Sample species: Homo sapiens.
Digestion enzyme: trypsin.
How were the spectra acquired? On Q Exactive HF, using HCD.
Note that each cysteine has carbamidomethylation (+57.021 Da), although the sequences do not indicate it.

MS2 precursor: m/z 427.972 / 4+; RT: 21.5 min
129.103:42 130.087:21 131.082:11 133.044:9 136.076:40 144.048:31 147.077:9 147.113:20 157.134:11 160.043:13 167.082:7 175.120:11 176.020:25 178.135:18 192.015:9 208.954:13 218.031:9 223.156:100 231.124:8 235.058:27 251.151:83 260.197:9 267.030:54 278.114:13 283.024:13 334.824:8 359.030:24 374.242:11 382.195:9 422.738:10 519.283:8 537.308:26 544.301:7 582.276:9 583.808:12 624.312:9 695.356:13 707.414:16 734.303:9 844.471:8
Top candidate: HIPNCDKHGLYNLK - high
Modified residues: only the fixed ones
Molecular formula: C75H117N23O21S
Cleavages seen: 9 of 13
Protein: Insulin-like growth factor-binding protein 2 (IGFBP2, P18065)
Location: 257-270
Taxon: Homo sapiens
Measured neutral mass: 1707.859 Da
Cleavage: one end was not made by the enzyme
Order taken from the database: H1-I2, P3-N4, D6-K7, G9-L10
Ions assigned:
147.113: y1
260.197: y2
374.242: y3
537.308: y4
707.414: y6
844.471: y7
422.738: y7^2+
544.301: y9^2+
624.312: y10^2+
251.151: b2
334.824: b8^3+
129.103: y1-H2O
130.087: y1-NH3
223.156: a2
278.114: int. YN
133.044: Imm-C(cam)
136.076: Imm-Y